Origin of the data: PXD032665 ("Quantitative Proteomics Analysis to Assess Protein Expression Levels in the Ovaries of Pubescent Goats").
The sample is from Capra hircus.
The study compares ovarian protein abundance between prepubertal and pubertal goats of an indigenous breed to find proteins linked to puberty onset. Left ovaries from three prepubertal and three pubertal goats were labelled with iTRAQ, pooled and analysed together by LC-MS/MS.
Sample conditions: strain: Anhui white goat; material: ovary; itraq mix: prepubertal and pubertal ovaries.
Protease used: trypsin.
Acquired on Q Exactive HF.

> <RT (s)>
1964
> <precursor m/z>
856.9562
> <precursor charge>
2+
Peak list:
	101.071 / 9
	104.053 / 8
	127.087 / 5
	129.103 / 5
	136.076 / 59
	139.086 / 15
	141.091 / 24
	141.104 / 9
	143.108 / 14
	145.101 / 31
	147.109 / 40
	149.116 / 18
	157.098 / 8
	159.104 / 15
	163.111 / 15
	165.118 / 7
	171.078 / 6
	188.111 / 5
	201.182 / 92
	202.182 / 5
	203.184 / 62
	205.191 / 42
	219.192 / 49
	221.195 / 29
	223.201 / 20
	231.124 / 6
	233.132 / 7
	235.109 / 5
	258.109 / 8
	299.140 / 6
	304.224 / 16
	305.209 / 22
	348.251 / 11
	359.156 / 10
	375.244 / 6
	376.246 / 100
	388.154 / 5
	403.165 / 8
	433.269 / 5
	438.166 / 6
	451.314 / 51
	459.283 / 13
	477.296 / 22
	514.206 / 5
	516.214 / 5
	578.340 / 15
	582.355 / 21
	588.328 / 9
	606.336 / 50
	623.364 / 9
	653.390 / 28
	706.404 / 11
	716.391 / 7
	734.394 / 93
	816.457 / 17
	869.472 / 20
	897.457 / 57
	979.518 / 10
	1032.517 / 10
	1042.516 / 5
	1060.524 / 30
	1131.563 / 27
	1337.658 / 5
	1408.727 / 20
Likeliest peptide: [iTRAQ8plex]-ATEQYYAMK[iTRAQ8plex] (99%)
PTMs: an iTRAQ 8-plex tag on the N-terminus and an iTRAQ 8-plex tag on K9; Monoisotopic mass: 1711.9065 Da; Intensity explained: 52%
Fragment ions: immonium Q at 101.07 | immonium M at 104.05 | immonium Y at 136.08 | int. EQ at 258.11 | intact tag at 305.21 | a1 at 348.25 | int. TEQ at 359.16 | b1 at 376.25 | y1 at 451.31 | b2-H2O at 459.28 | b2 at 477.30 | a3 at 578.34 | y2 at 582.36 | b3-H2O at 588.33 | b3 at 606.34 | y3 at 653.39 | a4 at 706.40 | b4-H2O at 716.39 | b4 at 734.39 | y4 at 816.46 | b5 at 897.46 | y5 at 979.52 | a6 at 1032.52 | b6-H2O at 1042.52 | b6 at 1060.52 | b7 at 1131.56 | y8 at 1337.66